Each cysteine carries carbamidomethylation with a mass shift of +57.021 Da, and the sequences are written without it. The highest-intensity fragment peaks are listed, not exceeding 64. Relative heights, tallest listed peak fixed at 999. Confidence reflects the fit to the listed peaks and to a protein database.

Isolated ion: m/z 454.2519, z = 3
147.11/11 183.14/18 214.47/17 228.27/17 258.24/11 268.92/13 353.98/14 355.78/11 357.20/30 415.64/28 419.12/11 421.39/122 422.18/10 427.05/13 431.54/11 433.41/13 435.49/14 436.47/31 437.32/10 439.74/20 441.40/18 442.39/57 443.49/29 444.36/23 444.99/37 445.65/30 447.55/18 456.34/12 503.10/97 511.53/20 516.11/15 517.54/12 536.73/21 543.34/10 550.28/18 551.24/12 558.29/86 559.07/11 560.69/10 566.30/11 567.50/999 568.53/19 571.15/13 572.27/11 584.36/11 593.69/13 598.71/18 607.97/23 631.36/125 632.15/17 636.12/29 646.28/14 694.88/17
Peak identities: -
Suggested sequence: unidentified

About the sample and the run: Proteolysis: trypsin. Instrument: LTQ Orbitrap, CID. MS2 resolution: low (0.5 m/z tolerance).